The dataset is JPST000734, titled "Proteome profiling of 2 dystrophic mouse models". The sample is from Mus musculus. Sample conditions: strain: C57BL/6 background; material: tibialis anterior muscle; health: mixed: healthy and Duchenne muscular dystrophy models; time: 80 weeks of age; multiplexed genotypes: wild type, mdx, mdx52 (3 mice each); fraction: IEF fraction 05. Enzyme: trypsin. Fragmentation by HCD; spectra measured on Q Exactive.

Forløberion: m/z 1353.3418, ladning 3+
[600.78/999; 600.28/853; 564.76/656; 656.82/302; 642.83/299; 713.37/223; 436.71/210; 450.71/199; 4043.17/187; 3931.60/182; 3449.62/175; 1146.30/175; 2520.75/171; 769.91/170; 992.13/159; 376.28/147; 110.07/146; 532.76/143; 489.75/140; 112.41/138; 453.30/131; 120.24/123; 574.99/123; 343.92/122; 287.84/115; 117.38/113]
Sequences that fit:
  [TMT6plex]-AM[Oxidation]EDAHLDAILILGEAFASEEPFDFGTQSTTEK[TMT6plex], 0.60
Observed mass: 4057.004 Da
Matched peaks: 376.28: y1, 450.71: b6(2+), 564.76: b8(2+), 600.28: b9(2+), 656.82: b10(2+), 713.37: b11(2+), 769.91: b12(2+), 110.07: H immonium, 600.78: b9(2+) 13C